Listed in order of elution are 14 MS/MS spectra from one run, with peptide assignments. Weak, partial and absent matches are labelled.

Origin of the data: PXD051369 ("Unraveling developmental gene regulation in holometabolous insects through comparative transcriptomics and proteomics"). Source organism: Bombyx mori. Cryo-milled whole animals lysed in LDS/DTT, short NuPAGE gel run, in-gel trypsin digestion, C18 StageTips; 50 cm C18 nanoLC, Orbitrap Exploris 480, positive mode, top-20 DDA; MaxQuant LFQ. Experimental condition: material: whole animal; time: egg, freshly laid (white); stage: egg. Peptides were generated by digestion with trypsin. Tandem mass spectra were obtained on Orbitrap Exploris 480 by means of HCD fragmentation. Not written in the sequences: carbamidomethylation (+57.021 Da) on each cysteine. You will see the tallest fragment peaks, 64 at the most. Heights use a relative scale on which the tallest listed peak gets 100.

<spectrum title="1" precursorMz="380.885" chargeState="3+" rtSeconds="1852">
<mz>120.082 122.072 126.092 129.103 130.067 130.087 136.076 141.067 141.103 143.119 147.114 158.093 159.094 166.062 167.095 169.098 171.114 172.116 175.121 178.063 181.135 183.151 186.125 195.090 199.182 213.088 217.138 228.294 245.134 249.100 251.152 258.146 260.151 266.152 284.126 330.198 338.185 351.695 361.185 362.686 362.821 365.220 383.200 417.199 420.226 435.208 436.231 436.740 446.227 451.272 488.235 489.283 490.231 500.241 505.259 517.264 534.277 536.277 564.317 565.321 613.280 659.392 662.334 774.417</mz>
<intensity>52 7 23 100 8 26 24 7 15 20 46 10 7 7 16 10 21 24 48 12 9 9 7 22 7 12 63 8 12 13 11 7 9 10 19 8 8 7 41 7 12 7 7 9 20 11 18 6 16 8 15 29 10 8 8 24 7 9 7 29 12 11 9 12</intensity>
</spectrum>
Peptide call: (ac)-KVPDAVKGER
Posterior probability: 0.55
Alternative assignments: K(ac)VPDAVKGER (confidence 0.10)
Fragment annotation under the best match: 175.121 -> y1, 361.185 -> y3, 489.283 -> y4, 659.392 -> y6, 330.198 -> y6++, 774.417 -> y7, 171.114 -> b1, 158.093 -> y1-NH3, 536.277 -> b5-NH3, 143.119 -> a1, 284.126 -> int PDA

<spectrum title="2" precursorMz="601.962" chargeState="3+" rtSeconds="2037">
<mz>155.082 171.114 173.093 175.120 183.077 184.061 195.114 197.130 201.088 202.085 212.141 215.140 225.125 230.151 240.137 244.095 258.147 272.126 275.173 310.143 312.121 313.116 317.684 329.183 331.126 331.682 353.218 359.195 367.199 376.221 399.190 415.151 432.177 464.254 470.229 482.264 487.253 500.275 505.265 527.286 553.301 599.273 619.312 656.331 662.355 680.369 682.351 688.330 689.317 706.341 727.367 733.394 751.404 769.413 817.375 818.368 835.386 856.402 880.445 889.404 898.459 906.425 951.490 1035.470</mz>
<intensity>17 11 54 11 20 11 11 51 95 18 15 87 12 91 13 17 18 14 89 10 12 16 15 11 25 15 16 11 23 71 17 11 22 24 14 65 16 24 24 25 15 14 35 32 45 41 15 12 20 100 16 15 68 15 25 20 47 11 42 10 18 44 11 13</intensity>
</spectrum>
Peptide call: EIKEPTAEAESNETKQ
Posterior probability: 0.75
Alternative assignments: none found
Fragment annotation: 275.173 -> y2, 376.221 -> y3, 505.265 -> y4, 619.312 -> y5, 706.341 -> y6, 835.386 -> y7, 906.425 -> y8, 1035.470 -> y9, 500.275 -> b4, 769.413 -> b7, 898.459 -> b8, 258.147 -> y2-NH3, 359.195 -> y3-NH3, 487.253 -> y4-H2O, 688.330 -> y6-H2O, 689.317 -> y6-NH3, 817.375 -> y7-H2O, 889.404 -> y8-NH3, 225.125 -> b2-H2O, 353.218 -> b3-H2O, 482.264 -> b4-H2O, 680.369 -> b6-H2O, 751.404 -> b7-H2O, 880.445 -> b8-H2O, 951.490 -> b9-H2O, 215.140 -> a2, 155.082 -> int TA-H2O, 173.093 -> int TA, 183.077 -> int AE-H2O, 201.088 -> int AE, 202.085 -> int SN, 212.141 -> int TK-H2O, 230.151 -> int TK, 244.095 -> int NE, 272.126 -> int AEA, 313.116 -> int ESN-H2O, 331.126 -> int ESN, 399.190 -> int EPTA, 432.177 -> int SNET, 470.229 -> int PTAEA, 599.273 -> int PTAEAE

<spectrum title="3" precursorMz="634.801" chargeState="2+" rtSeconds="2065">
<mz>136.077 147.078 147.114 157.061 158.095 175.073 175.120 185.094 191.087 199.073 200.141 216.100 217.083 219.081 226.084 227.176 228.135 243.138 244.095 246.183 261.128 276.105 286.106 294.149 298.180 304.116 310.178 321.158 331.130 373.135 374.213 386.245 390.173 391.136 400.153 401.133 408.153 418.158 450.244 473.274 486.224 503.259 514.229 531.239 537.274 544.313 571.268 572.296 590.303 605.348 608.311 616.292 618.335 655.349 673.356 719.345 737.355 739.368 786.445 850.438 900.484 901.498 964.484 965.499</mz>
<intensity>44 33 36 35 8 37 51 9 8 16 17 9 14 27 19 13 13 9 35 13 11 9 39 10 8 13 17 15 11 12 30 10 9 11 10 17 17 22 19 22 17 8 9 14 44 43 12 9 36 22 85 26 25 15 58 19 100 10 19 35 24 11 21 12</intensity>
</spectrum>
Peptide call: SSENLEASGM(ox)VK via the M+1 peak
Posterior probability: 0.99
Alternative assignments: none found
Molecular formula: C50H86N14O22S; Matched intensity: 66%; From protein: Gem-associated protein 5 (A0A8R2DLY2)
Fragment annotation: 147.114 -> y1, 246.183 -> y2, 450.244 -> y4, 537.274 -> y5, 608.311 -> y6, 737.355 -> y7, 850.438 -> y8, 964.484 -> y9, 175.073 -> b2, 304.116 -> b3, 418.158 -> b4, 531.239 -> b5, 386.245 -> y4-CH4SO, 473.274 -> y5-CH4SO, 544.313 -> y6-CH4SO, 590.303 -> y6-H2O, 673.356 -> y7-CH4SO, 719.345 -> y7-H2O, 786.445 -> y8-CH4SO, 900.484 -> y9-CH4SO, 157.061 -> b2-H2O, 286.106 -> b3-H2O, 400.153 -> b4-H2O, 401.133 -> b4-NH3, 147.078 -> a2, 199.073 -> int SE-H2O, 200.141 -> int NL-CO, 216.100 -> int ASG, 217.083 -> int SE, 226.084 -> int EN-H2O, 228.135 -> int NL, 243.138 -> int LE, 244.095 -> int EN, 486.224 -> int ENLE

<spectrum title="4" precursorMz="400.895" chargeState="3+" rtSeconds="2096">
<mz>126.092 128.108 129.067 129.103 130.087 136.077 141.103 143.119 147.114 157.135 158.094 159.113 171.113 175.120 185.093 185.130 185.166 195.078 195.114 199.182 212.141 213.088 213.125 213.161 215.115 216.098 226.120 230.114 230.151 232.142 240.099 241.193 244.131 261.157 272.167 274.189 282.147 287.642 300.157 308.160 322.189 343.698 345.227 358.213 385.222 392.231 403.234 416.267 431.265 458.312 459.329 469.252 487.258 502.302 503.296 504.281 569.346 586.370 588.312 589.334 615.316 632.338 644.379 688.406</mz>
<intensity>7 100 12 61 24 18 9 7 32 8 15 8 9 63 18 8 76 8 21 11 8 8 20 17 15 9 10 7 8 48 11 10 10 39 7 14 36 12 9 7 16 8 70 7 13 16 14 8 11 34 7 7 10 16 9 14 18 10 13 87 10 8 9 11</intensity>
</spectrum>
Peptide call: KTQEQQLIGR
Posterior probability: 0.90
Alternative assignments: none found
Molecular formula: C50H89N17O17; Matched intensity: 28%
Fragment annotation: 175.120 -> y1, 232.142 -> y2, 345.227 -> y3, 458.312 -> y4, 586.370 -> y5, 230.151 -> b2, 358.213 -> b3, 487.258 -> b4, 244.131 -> b4++, 615.316 -> b5, 308.160 -> b5++, 158.094 -> y1-NH3, 215.115 -> y2-NH3, 569.346 -> y5-NH3, 212.141 -> b2-H2O, 213.125 -> b2-NH3

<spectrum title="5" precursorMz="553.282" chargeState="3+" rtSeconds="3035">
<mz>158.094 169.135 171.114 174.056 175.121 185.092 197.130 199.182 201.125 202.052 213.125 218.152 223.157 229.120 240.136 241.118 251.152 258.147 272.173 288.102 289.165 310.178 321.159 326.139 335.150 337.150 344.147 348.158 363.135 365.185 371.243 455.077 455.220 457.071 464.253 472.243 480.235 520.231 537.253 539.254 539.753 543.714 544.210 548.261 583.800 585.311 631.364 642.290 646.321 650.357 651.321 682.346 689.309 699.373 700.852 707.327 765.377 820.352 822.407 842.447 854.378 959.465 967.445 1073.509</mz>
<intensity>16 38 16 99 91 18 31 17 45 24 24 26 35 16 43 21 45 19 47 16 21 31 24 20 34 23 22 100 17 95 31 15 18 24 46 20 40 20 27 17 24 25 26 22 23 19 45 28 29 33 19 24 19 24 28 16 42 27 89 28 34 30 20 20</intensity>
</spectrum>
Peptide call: KEVDINHGDSVVW(diox)K
Posterior probability: 0.90
Alternative assignments: none found
Molecular formula: C72H112N20O25; Matched intensity: 42%; From protein: Egg-specific protein (693022, Q17219)
Fragment annotation: 365.185 -> y2, 464.253 -> y3, 650.357 -> y5, 765.377 -> y6, 822.407 -> y7, 959.465 -> y8, 480.235 -> y8++, 1073.509 -> y9, 537.253 -> y9++, 651.321 -> y11++, 700.852 -> y12++, 258.147 -> b2, 472.243 -> b4, 699.373 -> b6, 548.261 -> b10++, 348.158 -> y2-NH3, 240.136 -> b2-H2O, 241.118 -> b2-NH3, 455.220 -> b4-NH3, 682.346 -> b6-NH3, 539.254 -> b10-H2O++, 539.753 -> b10-NH3++, 326.139 -> int EVD-H2O, 344.147 -> int EVD

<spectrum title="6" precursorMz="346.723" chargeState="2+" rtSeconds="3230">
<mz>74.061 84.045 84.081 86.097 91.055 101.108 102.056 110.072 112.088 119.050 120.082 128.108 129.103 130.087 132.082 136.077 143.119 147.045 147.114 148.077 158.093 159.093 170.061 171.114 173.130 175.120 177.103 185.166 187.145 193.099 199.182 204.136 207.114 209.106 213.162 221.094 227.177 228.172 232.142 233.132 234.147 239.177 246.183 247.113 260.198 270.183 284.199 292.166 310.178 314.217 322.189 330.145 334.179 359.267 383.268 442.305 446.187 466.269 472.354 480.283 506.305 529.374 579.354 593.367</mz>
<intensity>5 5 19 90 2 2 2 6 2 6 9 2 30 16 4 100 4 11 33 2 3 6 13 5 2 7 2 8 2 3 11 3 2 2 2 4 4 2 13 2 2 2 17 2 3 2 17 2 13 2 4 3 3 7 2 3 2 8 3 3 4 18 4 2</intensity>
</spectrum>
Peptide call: LVAVPPP
Posterior probability: 0.35
Alternative assignments: none found
Fragment annotation: 310.178 -> y3, 480.283 -> y5, 579.354 -> y6, 213.162 -> b2, 284.199 -> b3, 383.268 -> b4, 292.166 -> y3-H2O, 185.166 -> a2, 270.183 -> int VAV, 86.097 -> L/I immonium

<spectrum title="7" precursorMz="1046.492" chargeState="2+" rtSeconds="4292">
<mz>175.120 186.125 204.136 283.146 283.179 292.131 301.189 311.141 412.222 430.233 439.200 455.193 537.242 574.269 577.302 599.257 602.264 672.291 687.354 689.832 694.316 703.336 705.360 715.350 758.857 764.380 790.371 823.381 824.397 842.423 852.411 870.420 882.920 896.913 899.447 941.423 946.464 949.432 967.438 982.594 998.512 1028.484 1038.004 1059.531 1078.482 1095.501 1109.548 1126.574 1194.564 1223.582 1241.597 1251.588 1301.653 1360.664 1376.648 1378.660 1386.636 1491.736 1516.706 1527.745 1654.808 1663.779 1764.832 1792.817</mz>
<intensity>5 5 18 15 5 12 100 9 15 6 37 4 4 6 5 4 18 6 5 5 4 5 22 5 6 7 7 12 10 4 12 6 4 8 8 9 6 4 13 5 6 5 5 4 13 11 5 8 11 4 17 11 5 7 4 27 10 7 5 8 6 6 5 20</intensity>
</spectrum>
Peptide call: YSTPDPEGGQLGVSPHMYR via the M+1 peak
Posterior probability: 0.90
Alternative assignments: none found
Molecular formula: C91H135N25O30S; Matched intensity: 8%; From protein: Ubiquitin carboxyl-terminal hydrolase (A0A8R2AHL9)
Fragment annotation: 175.120 -> y1, 703.336 -> y5, 790.371 -> y6, 946.464 -> y8, 1301.653 -> y12, 1527.745 -> y14, 764.380 -> y14++, 870.420 -> y16++

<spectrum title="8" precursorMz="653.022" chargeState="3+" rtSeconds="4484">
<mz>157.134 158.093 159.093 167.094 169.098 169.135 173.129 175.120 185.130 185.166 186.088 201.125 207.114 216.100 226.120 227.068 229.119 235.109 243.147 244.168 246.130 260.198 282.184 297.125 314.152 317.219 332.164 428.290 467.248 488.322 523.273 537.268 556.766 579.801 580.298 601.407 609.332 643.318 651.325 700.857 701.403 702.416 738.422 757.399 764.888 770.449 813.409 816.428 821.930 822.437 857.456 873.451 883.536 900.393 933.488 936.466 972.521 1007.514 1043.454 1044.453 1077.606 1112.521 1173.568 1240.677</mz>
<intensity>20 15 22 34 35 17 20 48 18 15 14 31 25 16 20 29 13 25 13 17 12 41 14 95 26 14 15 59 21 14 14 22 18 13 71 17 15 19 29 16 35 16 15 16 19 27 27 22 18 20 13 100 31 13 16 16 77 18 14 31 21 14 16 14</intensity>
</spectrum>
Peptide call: KNTVCIYGHLDVQPALK via the M+1 peak
Posterior probability: 0.99
Alternative assignments: none found
Molecular formula: C87H142N24O25S; Matched intensity: 25%; From protein: Peptidase M20 dimerisation domain-containing protein (A0A8R2APB7)
Fragment annotation: 260.198 -> y2, 428.290 -> y4, 770.449 -> y7, 883.536 -> y8, 1077.606 -> y10, 1240.677 -> y11, 757.399 -> y13++, 857.456 -> y15++, 243.147 -> b2, 936.466 -> b8, 537.268 -> b9++, 651.325 -> b11++, 700.857 -> b12++, 764.888 -> b13++, 813.409 -> b14++, 226.120 -> b2-NH3, 282.184 -> int PAL

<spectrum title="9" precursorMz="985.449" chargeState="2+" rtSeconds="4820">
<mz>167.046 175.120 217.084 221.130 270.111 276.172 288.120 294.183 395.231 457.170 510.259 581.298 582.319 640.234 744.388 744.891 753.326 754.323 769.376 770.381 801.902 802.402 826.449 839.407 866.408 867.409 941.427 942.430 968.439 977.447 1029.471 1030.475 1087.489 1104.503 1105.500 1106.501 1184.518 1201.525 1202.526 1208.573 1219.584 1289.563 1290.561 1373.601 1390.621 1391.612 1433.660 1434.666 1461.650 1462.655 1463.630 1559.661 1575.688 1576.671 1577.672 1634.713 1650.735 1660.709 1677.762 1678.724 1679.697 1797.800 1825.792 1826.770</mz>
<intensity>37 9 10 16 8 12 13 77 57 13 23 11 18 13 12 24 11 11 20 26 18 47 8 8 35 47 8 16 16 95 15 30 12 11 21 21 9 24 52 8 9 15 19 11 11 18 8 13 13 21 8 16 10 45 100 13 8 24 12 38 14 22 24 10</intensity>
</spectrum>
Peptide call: GSSDDRIIYGDSTADTFK with a sodium ion in place of a proton (+21.982 Da); the site is not settled
Posterior probability: 0.90
Alternative assignments: none found
Fragment annotation: 294.183 -> y2, 395.231 -> y3, 510.259 -> y4, 581.298 -> y5, 769.376 -> y7, 941.427 -> y9, 1104.503 -> y10, 640.234 -> b6, 753.326 -> b7, 866.408 -> b8, 1029.471 -> b9, 1201.525 -> b11, 1575.688 -> b15, 276.172 -> y2-H2O, 270.111 -> int TAD-H2O, 288.120 -> int TAD

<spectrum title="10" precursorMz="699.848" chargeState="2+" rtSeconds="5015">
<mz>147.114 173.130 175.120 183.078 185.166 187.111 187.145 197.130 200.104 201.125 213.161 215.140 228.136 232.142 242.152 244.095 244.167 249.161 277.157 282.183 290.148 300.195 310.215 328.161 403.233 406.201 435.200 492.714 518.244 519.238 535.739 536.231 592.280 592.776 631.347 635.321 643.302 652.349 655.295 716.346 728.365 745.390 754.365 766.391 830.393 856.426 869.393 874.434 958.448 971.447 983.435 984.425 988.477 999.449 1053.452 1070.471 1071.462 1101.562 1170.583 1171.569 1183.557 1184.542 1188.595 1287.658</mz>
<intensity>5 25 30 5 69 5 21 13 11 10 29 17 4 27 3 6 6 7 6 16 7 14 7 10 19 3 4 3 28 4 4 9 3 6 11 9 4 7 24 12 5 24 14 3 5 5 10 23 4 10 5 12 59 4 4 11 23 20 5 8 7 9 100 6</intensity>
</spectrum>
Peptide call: AQQLQNPNNM(ox)PK
Posterior probability: 0.75
Alternative assignments: none found
Fragment annotation: 147.114 -> y1, 244.167 -> y2, 716.346 -> y6, 830.393 -> y7, 958.448 -> y8, 200.104 -> b2, 328.161 -> b3, 652.349 -> y6-CH4SO, 766.391 -> y7-CH4SO, 183.078 -> b2-NH3

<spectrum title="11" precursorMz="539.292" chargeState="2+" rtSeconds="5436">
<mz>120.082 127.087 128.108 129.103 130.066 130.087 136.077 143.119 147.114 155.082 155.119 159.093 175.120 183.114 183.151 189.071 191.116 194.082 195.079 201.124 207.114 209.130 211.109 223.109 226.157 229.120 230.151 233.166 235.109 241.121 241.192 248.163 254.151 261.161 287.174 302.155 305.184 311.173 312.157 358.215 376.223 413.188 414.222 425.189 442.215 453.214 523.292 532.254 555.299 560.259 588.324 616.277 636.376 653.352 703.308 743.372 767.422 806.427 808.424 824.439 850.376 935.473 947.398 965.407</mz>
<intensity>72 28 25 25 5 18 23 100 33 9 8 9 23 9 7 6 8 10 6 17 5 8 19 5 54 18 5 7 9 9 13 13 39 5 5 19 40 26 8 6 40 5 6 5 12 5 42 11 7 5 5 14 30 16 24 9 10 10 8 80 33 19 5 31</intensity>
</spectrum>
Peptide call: (+26)-VQGMLFAGTK
Posterior probability: 0.85
Alternative assignments: none found
Matched intensity: 53%
Fragment annotation: 147.114 -> y1, 248.163 -> y2, 305.184 -> y3, 376.223 -> y4, 523.292 -> y5, 636.376 -> y6, 767.422 -> y7, 824.439 -> y8, 254.151 -> b2, 311.173 -> b3, 442.215 -> b4, 555.299 -> b5, 129.103 -> y1-H2O, 130.087 -> y1-NH3, 230.151 -> y2-H2O, 287.174 -> y3-H2O, 358.215 -> y4-H2O, 806.427 -> y8-H2O, 935.473 -> y9-NH3, 425.189 -> b4-NH3, 226.157 -> a2, 414.222 -> a4, 189.071 -> int GM, 233.166 -> int LF-CO, 261.161 -> int LF, 302.155 -> int GML, 120.082 -> F immonium

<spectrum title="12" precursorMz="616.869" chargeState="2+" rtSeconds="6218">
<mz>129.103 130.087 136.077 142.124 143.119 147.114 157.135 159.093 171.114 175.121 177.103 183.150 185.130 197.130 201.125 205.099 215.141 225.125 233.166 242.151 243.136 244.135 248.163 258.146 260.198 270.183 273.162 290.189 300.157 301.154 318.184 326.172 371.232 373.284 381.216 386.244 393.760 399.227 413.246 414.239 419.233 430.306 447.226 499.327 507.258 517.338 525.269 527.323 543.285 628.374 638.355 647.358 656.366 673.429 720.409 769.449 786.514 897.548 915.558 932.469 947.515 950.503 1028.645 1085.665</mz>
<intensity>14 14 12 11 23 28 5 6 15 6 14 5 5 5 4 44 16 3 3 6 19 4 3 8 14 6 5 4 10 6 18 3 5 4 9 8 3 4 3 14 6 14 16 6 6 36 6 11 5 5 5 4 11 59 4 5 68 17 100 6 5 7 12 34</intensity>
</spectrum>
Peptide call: FGIEIK(fo)SGLIK
Posterior probability: 0.90
Alternative assignments: none found
Molecular formula: C58H97N13O16; Matched intensity: 79%
Fragment annotation: 147.114 -> y1, 260.198 -> y2, 373.284 -> y3, 430.306 -> y4, 517.338 -> y5, 673.429 -> y6, 786.514 -> y7, 393.760 -> y7++, 915.558 -> y8, 1028.645 -> y9, 1085.665 -> y10, 205.099 -> b2, 318.184 -> b3, 447.226 -> b4, 129.103 -> y1-H2O, 130.087 -> y1-NH3, 499.327 -> y5-H2O, 897.548 -> y8-H2O, 177.103 -> a2, 290.189 -> a3, 419.233 -> a4, 143.119 -> int GI-CO, 171.114 -> int GI, 215.141 -> int IE-CO, 225.125 -> int IE-H2O, 243.136 -> int IE, 258.146 -> int SGL, 270.183 -> int IK(fo), 300.157 -> int GIE, 301.154 -> int K(fo)SG, 371.232 -> int SGLI, 381.216 -> int EIK(fo)-H2O, 399.227 -> int EIK(fo), 413.246 -> int GIEI, 414.239 -> int IK(fo)SG

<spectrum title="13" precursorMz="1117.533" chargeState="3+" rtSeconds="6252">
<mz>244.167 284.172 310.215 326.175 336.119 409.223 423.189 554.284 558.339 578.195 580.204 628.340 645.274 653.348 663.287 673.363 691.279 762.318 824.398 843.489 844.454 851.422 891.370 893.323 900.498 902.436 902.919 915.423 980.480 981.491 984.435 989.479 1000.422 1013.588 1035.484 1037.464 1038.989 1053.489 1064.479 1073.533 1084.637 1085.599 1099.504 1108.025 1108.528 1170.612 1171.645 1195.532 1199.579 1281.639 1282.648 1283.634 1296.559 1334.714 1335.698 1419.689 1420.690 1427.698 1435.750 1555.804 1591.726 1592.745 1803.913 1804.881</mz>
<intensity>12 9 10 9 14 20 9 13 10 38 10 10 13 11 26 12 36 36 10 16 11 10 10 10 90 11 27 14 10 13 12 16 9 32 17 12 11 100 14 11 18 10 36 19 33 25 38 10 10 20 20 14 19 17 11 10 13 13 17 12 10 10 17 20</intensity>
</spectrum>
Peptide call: EVDPLVYNM(ox)SHEDPGDVTYSAIGGLQEQIR via the M+2 peak
Posterior probability: 0.40
Alternative assignments: EVDPLVYN(deam)M(ox)SHEDPGDVTYSAIGGLQEQIR via the M+1 peak (confidence 0.25); EVDPLVYNMSHEDP(ox)GDVTYSAIGGLQEQIR via the M+2 peak (confidence 0.15); EVDPLVYNMSH(ox)EDPGDVTYSAIGGLQEQIR via the M+2 peak (confidence 0.05)
From protein: 26S proteasome regulatory ATPase subunit 10B (733024, Q1HPL0)
Fragment annotation under the best match: 673.363 -> y5, 900.498 -> y8, 1013.588 -> y9, 1171.645 -> y11, 1334.714 -> y12, 1435.750 -> y13, 1803.913 -> y17, 554.284 -> b5, 653.348 -> b6, 423.189 -> b4-H2O, 310.215 -> int PLV

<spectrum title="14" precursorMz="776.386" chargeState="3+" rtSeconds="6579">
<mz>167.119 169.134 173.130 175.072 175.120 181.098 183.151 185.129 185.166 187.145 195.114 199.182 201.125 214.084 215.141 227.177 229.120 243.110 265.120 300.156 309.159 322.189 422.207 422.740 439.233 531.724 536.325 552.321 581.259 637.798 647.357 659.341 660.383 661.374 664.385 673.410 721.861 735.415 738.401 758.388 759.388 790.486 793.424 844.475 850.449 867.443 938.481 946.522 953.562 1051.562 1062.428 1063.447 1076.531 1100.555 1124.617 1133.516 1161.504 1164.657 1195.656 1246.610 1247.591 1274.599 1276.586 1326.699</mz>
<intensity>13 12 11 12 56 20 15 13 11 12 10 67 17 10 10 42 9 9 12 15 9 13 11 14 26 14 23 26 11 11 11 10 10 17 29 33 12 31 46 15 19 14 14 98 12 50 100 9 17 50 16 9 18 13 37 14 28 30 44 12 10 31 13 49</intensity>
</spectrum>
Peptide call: SSGSNDRPCTVLIAEWIYTR via the M+2 peak
Posterior probability: 0.99
Alternative assignments: none found
Molecular formula: C100H157N29O33S; Matched intensity: 37%
Fragment annotation: 175.120 -> y1, 439.233 -> y3, 552.321 -> y4, 738.401 -> y5, 867.443 -> y6, 938.481 -> y7, 1051.562 -> y8, 1164.657 -> y9, 175.072 -> b2, 1062.428 -> b10, 531.724 -> b10++, 1161.504 -> b11, 581.259 -> b11++, 1274.599 -> b12, 637.798 -> b12++, 422.207 -> y3-NH3, 214.084 -> b3-H2O, 1133.516 -> a11